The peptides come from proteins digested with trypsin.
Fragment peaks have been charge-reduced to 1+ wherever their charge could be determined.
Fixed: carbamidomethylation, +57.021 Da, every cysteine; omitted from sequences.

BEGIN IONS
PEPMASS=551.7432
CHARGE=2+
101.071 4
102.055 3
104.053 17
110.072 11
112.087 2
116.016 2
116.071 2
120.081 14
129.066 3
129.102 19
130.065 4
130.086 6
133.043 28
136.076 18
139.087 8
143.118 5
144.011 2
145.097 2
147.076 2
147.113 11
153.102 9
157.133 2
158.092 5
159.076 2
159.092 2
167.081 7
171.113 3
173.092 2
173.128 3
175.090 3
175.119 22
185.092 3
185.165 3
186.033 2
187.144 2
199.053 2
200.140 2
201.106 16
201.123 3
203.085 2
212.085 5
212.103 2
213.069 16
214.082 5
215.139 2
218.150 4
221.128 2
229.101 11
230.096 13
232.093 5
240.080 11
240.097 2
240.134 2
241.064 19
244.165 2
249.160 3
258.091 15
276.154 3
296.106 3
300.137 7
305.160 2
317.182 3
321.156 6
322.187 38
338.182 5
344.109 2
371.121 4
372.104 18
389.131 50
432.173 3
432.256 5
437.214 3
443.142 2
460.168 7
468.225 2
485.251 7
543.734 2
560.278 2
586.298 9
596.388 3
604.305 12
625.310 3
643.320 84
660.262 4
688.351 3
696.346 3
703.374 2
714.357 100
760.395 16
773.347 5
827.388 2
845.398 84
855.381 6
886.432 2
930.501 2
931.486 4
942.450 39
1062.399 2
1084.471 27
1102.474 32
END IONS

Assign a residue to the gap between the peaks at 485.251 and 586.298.
Between the peaks lies a gap of 101.047, matching threonine (T), for which the residue mass is 101.048.

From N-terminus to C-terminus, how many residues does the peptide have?
Residue count: 9.

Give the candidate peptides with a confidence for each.
- CPMAGTFYR, very strong

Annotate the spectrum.
internal AG-CO	101.07
immonium M	104.05
immonium R-NH3	112.09
immonium F	120.08
internal AG	129.07
a1	133.04
immonium Y	136.08
y1-NH3	158.09
internal GT	159.08
internal MA-CO	175.09
y1	175.12
internal PM-CO	201.11
internal MA	203.09
internal PM	229.10
a2	230.10
b2-H2O	240.08
b2	258.09
internal PMA	300.14
y2-NH3	321.16
y2	338.18
b3-H2O	371.12
b3	389.13
a4	432.17
b4	460.17
y3-NH3	468.23
y3	485.25
y4	586.30
y5-H2O	625.31
y5	643.32
y6-H2O	696.35
y6	714.36
y7-H2O	827.39
y7	845.40
y8	942.45
precursor	1102.47

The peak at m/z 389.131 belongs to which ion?
Peak at m/z 389.131, assigned b3: the first 3 residues (CPM), charge 1+.

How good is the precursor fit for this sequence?
The mass error is -1.6 ppm, as the calculated m/z is 551.7441.